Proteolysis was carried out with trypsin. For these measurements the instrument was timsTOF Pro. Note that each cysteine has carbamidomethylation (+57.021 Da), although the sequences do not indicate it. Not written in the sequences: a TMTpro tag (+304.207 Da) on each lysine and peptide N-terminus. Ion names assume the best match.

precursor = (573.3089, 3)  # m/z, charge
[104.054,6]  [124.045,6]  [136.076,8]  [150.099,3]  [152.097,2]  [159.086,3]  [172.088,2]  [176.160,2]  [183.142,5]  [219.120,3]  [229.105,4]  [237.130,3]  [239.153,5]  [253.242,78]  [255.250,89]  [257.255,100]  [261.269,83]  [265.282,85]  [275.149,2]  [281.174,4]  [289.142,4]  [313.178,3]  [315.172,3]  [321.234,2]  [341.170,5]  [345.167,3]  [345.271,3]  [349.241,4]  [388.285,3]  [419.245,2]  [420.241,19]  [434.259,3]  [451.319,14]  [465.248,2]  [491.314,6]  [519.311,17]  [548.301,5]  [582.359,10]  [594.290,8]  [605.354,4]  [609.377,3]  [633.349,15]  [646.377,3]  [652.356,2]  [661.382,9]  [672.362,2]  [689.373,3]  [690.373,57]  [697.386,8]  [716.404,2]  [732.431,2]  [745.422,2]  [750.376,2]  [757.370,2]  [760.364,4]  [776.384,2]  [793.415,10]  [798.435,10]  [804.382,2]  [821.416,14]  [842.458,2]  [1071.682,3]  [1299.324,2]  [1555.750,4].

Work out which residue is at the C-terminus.
Lysine, symbol K.

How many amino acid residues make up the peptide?
Residues: 10.

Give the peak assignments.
[(451.319, "y1+ +K"), (582.359, "y2+ +M"), (697.386, "y3+ +D"), (798.435, "y4+ +T"), (420.241, "b1+ +D"), (519.311, "b2+ +V"), (633.349, "b3+ +N"), (690.373, "b4+ +G"), (821.416, "b5+ +M"), (672.362, "b4-H2O+"), (804.382, "b5-NH3+"), (491.314, "a2+"), (605.354, "a3+"), (793.415, "a5+"), (104.054, "immonium M")]

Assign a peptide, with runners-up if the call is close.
{"DVNGMVTDMK": "99%"}

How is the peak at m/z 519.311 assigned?
The ion observed at m/z 519.311 is b2+. It represents the first 2 residues (DV), charge 1+.